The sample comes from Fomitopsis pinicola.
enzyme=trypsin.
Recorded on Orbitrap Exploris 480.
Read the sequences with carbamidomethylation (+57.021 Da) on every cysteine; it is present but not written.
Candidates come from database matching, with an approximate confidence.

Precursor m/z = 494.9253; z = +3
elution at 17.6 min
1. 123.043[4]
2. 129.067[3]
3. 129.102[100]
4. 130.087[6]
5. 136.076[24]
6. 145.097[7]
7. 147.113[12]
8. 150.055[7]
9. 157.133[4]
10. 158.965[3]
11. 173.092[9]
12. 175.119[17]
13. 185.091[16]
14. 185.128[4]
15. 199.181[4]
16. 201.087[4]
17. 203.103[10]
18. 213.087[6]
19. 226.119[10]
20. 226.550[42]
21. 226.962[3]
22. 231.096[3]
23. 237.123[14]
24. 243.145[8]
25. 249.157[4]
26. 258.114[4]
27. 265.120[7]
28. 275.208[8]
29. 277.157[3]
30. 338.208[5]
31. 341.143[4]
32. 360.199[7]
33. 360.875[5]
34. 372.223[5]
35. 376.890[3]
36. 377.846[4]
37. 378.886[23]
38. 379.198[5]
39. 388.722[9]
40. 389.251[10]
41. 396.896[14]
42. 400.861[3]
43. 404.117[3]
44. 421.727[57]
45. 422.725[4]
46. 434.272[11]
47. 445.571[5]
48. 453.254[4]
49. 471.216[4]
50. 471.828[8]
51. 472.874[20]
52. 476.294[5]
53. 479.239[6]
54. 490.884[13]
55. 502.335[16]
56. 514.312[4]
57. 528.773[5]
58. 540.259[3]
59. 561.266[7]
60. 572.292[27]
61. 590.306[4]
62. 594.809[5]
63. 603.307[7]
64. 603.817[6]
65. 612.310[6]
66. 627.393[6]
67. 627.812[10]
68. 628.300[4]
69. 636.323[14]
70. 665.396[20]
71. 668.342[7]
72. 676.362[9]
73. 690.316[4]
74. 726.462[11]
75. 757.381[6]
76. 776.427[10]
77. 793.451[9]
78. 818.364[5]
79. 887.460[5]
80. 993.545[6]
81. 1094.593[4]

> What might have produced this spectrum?
MKETAEQYLNKK 0.99

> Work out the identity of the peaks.
- 129.102: y1-H2O
- 130.087: y1-NH3
- 136.076: immonium Y
- 147.113: y1
- 275.208: y2
- 372.223: y3-NH3
- 388.722: y6-NH3(2+)
- 389.251: y3
- 502.335: y4
- 561.266: b5
- 603.307: y10-H2O(2+)
- 612.310: y10(2+)
- 665.396: y5
- 676.362: y11(2+)
- 690.316: b6
- 776.427: y6-NH3
- 793.451: y6
- 818.364: b7
- 993.545: y8
- 1094.593: y9